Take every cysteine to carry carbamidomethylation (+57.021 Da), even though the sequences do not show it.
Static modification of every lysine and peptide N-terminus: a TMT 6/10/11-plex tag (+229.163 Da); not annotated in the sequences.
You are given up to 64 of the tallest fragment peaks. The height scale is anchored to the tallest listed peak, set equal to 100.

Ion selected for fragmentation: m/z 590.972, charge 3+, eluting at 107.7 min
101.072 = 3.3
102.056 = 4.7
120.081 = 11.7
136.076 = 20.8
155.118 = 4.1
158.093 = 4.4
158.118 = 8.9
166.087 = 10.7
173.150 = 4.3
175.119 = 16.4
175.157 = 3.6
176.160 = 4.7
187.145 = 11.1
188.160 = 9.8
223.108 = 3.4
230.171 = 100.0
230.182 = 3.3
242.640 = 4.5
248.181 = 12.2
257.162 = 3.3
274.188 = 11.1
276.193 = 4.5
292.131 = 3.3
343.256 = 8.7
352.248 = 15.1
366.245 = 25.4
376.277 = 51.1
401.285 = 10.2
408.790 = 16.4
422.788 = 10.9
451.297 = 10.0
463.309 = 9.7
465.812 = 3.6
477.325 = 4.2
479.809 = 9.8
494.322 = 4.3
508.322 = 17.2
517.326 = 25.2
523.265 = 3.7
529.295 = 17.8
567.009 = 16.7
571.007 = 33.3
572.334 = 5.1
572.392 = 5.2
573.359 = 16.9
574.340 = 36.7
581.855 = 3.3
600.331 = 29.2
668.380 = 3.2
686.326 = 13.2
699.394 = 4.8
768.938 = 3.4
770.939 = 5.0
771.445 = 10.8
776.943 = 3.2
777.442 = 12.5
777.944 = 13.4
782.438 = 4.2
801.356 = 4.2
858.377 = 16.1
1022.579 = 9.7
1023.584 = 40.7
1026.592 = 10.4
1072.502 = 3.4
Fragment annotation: 175.119 = y1 +R, 523.265 = y4 +YQG, 686.326 = y5 +Y, 801.356 = y6 +D, 858.377 = y7 +G, 1072.502 = y9 +TL, 529.295 = b3 +QGN, 600.331 = b4 +A, 699.394 = b5 +V, 158.093 = y1-NH3, 782.438 = b6-H2O, 572.334 = a4, 101.072 = imm(Q), 136.076 = imm(Y), 230.171 = tag ion
Candidate peptides:
  QGNAVTLGDYYQGR | secure, 99%
Modifications: only the fixed ones; Molecular formula: C74[13C]4H120N21[15N]O25; Calculated monoisotopic mass: 1769.8900 Da; Cleavages seen: 8 of 13; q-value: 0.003; Protein: Lipolysis-stimulated lipoprotein receptor (Lsr, Q99KG5); Position in protein: 127-140; Precursor neutral mass: 1769.894 Da; Order taken from the database: Q1-N3, T6-L7, Y11-G13

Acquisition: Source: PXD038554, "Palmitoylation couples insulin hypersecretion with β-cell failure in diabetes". This one is from Mus musculus. The study asks how the depalmitoylation enzyme APT1 (Lypla1) shapes insulin secretion and β-cell failure in diabetes. Palmitoylated proteins were enriched by acyl-resin assisted capture from pancreatic islets of APT1 global knockout mice and profiled by TMT-labelled proteomics to find APT1 substrates, leading to Scamp1. The sample: material: pancreatic islets; extract: acyl-RAC palmitoylated protein enrichment. The proteins underwent trypsin digestion. MS used: Q Exactive HF.